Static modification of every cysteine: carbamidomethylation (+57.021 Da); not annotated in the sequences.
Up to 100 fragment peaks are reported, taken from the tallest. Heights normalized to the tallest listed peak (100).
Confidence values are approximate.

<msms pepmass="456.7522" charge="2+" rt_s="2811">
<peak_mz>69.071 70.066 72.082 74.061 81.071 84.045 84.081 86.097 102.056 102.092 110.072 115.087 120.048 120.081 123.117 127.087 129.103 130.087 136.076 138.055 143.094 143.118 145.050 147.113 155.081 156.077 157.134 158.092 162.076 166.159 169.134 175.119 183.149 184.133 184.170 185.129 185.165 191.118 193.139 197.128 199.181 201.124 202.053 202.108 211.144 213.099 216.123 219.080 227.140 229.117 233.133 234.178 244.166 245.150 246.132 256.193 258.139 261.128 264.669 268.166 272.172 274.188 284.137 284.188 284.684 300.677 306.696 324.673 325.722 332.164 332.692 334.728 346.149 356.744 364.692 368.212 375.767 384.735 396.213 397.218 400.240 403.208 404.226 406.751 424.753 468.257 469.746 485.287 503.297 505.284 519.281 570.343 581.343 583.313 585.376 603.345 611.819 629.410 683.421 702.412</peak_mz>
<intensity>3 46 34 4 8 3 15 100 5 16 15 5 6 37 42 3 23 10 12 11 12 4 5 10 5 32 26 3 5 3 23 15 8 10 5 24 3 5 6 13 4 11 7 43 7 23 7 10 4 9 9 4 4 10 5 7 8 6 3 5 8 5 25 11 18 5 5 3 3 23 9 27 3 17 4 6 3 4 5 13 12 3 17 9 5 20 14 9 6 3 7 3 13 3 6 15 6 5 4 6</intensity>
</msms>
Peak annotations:
m/z 86.10: imm L/I
m/z 110.07: imm H
m/z 156.08: y1
m/z 157.13: a2
m/z 185.13: b2
m/z 213.10: y2
m/z 268.17: b3-CH4SO
m/z 284.14: y3
m/z 332.16: b3
m/z 332.69: y7-CH4SO^2
m/z 364.69: y7^2
m/z 397.22: y4
m/z 424.75: precursor-CH4SO^2
m/z 468.26: y5
m/z 581.34: y6
Potential peptides: {"IAM(ox)LAIAGH": "99%"}
Modified residues: oxidation on M3 | Chemical formula: C40H69N11O11S | Backbone bonds with an ion: 7 of 8 | Specificity: one end was not made by the enzyme | Residues whose order the peaks leave open: I1-A2

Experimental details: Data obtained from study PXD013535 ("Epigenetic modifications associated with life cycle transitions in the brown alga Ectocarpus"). Sample from Ectocarpus siliculosus. Recorded for this sample: strain: Ec32; material: histones from isolated nuclei; extract: acid-extracted histones, SDS-PAGE gel band, protease digest. Protease: trypsin. For these measurements the instrument was Q Exactive HF-X and fragmentation was done by HCD.